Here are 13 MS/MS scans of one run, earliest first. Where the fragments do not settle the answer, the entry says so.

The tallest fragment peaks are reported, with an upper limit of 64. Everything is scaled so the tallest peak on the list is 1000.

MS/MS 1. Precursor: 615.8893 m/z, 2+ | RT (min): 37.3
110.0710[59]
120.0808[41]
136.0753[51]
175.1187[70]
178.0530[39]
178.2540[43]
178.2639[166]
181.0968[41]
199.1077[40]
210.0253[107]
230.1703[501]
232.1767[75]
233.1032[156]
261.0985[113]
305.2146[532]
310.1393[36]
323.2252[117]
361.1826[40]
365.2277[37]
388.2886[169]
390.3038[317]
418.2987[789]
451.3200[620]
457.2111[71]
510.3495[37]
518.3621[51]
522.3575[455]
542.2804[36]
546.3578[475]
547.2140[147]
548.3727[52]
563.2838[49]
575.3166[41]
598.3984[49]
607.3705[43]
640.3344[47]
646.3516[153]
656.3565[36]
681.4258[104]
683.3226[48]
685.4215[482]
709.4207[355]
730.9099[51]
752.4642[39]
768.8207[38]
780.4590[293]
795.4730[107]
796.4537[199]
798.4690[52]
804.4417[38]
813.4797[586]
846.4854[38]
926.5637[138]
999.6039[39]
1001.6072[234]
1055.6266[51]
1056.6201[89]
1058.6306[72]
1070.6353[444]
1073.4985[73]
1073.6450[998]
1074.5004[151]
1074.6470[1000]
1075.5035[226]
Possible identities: unknown

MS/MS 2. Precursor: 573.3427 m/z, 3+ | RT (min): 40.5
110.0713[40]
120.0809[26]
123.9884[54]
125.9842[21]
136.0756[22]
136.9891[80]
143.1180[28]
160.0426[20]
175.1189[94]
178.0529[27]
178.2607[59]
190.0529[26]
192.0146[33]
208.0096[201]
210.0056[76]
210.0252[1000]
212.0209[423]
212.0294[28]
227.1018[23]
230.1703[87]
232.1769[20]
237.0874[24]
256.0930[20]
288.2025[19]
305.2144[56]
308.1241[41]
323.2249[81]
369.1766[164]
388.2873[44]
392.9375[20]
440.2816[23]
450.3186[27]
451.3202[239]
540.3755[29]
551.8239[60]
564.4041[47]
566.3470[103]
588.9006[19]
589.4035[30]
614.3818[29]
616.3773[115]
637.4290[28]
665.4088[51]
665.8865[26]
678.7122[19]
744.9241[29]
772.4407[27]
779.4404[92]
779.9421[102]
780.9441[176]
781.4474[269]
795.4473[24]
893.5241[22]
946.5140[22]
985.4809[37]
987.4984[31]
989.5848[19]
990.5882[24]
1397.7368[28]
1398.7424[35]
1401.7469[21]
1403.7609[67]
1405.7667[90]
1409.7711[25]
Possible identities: no reliable match

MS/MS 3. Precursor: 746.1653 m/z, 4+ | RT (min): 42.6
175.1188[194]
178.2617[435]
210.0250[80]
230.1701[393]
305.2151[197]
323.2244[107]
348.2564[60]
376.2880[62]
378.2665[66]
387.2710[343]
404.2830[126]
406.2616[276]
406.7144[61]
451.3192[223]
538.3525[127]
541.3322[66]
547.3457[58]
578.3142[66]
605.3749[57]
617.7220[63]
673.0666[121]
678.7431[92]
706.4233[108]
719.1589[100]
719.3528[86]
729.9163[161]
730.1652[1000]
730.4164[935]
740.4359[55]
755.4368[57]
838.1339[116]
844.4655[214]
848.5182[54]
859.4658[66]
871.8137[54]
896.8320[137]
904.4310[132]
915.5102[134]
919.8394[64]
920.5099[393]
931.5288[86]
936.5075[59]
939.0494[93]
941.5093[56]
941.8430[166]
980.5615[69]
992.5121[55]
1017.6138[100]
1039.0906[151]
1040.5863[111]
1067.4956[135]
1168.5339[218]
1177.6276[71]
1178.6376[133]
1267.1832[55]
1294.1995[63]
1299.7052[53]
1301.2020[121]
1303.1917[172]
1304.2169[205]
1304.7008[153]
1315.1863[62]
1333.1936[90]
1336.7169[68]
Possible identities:
1) [TMTpro]-TPK[TMTpro]GEM[Oxidation]K[TMTpro]ITYGQC[Carbamidomethyl]GDVLR (90%)
Marked peaks:
175.1188  y1
305.2151  intact tag
378.2665  a1
387.2710  y3
406.2616  b1
605.3749  b8+++
719.3528  y6
730.1652  parent-CH4SO++++
730.4164  parent-CH4SO++++ 13C
859.4658  y17+++
904.4310  y8
936.5075  b17+++
1067.4956  y9
1168.5339  y10

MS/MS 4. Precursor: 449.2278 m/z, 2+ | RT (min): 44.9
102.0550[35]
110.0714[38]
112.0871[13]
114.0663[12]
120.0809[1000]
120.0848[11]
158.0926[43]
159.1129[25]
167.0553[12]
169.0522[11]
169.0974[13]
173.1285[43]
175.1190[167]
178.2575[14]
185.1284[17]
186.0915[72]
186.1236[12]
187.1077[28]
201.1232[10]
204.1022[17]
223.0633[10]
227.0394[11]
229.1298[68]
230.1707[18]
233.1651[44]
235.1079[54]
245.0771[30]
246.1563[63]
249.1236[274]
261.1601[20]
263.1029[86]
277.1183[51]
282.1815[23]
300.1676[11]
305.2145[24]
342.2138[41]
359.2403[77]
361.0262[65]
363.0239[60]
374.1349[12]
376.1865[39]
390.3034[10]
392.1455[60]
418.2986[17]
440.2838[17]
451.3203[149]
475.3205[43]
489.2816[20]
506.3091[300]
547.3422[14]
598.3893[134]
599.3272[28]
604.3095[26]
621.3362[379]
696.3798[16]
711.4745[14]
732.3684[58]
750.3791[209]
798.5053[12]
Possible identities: no reliable match

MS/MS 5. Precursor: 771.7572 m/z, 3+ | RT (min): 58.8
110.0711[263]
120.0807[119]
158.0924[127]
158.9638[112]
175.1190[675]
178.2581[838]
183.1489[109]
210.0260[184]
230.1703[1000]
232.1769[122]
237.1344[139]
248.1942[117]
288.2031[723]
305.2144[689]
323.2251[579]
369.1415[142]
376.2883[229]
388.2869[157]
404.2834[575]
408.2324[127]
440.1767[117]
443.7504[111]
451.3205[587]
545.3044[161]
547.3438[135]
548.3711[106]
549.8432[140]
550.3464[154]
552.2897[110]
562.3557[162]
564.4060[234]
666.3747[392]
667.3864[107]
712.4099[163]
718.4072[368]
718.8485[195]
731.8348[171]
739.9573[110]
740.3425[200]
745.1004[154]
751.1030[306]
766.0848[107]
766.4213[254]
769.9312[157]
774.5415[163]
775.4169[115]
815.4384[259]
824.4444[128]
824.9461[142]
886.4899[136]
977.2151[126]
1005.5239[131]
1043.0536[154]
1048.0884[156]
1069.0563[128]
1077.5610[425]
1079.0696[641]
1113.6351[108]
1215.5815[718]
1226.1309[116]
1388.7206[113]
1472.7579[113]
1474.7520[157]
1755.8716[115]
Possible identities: not identified

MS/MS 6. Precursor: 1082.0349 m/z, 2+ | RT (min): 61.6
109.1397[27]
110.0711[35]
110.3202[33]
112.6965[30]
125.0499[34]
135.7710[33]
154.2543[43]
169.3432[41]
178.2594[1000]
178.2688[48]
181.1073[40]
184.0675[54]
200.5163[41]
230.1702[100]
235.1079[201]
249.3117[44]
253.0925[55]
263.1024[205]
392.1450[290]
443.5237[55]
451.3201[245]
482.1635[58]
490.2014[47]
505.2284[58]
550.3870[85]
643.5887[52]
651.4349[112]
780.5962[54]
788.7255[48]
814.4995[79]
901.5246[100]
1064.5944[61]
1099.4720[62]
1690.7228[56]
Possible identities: not identified

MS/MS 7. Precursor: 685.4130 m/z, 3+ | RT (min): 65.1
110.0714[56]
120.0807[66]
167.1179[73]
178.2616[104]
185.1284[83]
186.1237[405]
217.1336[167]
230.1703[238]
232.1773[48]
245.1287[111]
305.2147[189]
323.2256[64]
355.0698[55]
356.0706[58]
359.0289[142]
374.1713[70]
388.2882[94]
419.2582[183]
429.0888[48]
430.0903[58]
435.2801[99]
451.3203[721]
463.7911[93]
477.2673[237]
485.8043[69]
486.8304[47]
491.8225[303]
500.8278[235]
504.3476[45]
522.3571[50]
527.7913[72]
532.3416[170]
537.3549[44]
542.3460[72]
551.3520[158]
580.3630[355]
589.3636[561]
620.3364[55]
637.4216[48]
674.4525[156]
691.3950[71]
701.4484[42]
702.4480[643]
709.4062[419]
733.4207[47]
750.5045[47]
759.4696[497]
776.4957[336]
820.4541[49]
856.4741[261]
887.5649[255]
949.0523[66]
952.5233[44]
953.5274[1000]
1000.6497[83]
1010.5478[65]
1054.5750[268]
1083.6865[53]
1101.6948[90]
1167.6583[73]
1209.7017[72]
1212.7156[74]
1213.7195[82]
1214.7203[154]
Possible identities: none found

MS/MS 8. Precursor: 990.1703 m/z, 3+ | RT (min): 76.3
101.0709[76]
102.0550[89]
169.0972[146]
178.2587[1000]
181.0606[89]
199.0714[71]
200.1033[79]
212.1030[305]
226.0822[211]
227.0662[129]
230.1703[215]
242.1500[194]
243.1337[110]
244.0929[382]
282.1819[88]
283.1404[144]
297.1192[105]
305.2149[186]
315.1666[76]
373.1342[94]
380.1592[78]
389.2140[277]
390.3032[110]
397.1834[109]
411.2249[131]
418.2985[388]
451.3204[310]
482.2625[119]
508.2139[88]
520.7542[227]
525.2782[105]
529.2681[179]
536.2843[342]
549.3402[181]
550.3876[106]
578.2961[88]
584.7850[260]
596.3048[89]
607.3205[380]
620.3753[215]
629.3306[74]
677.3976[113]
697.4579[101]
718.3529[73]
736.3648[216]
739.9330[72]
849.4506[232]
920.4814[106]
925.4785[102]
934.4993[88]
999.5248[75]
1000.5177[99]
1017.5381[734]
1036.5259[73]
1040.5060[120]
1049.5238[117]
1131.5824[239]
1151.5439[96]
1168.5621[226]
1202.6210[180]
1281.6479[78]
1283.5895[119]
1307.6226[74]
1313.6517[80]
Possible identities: not identified

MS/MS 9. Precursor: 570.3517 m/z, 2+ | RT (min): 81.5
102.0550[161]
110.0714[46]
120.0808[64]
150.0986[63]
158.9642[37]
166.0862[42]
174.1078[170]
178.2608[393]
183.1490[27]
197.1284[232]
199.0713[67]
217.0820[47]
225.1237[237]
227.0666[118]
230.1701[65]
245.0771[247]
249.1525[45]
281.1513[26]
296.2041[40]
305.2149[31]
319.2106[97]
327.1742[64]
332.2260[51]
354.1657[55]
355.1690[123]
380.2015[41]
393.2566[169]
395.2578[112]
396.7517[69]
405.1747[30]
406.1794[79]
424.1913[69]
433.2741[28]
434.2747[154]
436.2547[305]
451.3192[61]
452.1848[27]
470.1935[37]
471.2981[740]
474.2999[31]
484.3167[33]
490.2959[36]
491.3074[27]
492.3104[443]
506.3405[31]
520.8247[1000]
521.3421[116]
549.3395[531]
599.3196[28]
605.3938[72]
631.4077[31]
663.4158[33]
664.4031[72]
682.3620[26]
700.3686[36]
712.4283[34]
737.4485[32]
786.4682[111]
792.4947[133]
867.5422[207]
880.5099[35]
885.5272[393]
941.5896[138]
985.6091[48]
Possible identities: no reliable match

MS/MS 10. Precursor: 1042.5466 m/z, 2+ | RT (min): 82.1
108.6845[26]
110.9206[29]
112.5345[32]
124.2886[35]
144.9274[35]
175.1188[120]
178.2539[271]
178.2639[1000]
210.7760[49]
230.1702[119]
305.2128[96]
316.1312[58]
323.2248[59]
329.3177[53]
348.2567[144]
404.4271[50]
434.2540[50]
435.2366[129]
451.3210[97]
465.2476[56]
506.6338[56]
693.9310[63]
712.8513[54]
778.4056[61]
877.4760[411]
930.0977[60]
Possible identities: unknown

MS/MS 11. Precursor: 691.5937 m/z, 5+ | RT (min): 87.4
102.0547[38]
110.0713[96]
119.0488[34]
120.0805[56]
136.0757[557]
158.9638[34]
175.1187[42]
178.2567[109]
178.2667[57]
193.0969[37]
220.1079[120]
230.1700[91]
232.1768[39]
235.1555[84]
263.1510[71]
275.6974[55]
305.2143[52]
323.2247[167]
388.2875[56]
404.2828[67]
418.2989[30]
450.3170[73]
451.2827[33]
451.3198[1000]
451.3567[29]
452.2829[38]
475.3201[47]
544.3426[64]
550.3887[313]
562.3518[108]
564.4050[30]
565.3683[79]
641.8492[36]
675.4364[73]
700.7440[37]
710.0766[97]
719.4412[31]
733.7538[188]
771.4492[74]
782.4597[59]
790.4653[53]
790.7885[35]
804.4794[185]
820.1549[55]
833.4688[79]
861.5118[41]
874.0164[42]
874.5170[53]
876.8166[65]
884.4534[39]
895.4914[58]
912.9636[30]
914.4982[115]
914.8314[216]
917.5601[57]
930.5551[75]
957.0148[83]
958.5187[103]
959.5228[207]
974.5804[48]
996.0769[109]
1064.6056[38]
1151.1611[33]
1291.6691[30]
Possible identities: no peptide assigned

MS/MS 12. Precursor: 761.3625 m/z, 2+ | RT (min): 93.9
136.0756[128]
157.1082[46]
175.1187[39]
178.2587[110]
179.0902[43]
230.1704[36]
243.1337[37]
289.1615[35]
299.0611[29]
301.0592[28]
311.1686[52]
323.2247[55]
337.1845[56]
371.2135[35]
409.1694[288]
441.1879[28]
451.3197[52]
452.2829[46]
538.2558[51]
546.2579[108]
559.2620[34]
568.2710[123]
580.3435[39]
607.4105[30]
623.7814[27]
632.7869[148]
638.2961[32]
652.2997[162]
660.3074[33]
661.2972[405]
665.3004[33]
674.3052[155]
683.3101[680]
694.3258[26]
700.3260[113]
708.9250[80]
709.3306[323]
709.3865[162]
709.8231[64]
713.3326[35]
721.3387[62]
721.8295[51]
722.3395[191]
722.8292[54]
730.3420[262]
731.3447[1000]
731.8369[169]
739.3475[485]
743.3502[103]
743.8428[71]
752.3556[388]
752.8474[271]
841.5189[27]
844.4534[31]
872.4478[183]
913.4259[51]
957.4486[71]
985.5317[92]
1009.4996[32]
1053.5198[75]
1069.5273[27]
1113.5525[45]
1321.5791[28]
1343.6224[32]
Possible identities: not identified

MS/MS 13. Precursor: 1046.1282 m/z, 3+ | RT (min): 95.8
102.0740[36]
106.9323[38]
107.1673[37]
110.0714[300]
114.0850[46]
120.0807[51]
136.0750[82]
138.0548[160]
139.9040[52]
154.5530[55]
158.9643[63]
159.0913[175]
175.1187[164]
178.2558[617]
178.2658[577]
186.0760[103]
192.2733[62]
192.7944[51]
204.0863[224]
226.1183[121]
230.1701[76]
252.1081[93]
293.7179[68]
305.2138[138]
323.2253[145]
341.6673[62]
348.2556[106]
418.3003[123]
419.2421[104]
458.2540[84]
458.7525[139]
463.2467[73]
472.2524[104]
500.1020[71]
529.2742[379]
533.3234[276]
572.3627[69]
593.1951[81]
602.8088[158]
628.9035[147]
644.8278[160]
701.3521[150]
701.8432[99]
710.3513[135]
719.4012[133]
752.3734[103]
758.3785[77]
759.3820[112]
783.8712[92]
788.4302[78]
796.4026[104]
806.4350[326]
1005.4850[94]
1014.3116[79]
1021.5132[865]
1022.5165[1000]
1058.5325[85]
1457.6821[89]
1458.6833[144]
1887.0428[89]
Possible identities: no reliable match
Several fragments fit a peptide of similar m/z: [TMTpro]-LDWSHNFTNM[Oxidation]LGYTDPQFTELMR (3+, m/z 1046.17): y1 175.1187, y3 419.2421, b2 533.3234, b3 719.4012, y6 796.4026, b4 806.4350, y8 1021.5132, y12 1457.6821

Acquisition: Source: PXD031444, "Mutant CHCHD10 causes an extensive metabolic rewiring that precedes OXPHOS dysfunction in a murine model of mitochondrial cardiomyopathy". The sample material stems from Mus musculus. Proteolytic enzyme: trypsin. Precursors were fragmented using HCD; instrument: Orbitrap Fusion Lumos.